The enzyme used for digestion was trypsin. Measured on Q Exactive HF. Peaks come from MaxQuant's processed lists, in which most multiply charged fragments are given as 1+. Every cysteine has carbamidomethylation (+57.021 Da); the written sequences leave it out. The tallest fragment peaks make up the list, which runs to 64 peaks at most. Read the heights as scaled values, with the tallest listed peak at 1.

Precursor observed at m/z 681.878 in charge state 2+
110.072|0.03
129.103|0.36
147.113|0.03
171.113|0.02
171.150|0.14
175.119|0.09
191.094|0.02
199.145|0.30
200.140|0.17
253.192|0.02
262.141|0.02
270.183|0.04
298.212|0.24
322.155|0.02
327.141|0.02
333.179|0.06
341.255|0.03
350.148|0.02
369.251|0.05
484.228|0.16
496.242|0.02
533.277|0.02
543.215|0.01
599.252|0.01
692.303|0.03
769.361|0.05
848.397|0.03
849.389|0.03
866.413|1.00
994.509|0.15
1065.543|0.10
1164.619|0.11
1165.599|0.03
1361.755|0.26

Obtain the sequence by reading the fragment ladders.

Precursor m/z 681.878 at 2+ works out to 1361.741 Da neutral mass.

From a start of water plus a proton (19.018), the y ions read from the C-terminal end:
y1 175.119: +156.101 = R
y? 484.228: +309.109 = unidentified residues
y? 599.252: +115.024 = D
y? 769.361: +170.109 = a gap that fits A + V, or G + L/I (order open)
y? 866.413: +97.052 = P
y? 994.509: +128.096 = K
y? 1065.543: +71.034 = A
y? 1164.619: +99.076 = V
Last y ion to whole peptide (MH+): 198.13 = possibly V + V

With a proton (1.007) as the starting point, the b ladder from the N-terminus reads:
b2 199.145: +198.138 = possibly V + V
b3 298.212: +99.067 = V
b4 369.251: +71.039 = A

What the steps support is <198.138>VAKP<170.109>D<309.109>R; they leave the rest open.

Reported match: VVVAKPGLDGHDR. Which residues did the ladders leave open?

198.138 Da is VV, whose residues add up to 198.137.
170.109 Da is GL, whose residues add up to 170.106.
309.109 Da is GHD, whose residues add up to 309.107.
Total: 1361.742 Da calculated, 1361.741 Da from the precursor.

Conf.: very strong
Peak labels:
866.413	y8
199.145	b2
298.212	b3
200.140	int AK
484.228	y4
994.509	y9
171.150	a2
1164.619	y11
1065.543	y10
175.119	y1
369.251	b4
769.361	y7
270.183	int VVA
110.072	imm. H
849.389	y8-NH3
848.397	y8-H2O
341.255	a4
171.113	int VA
533.277	y10++
599.252	y5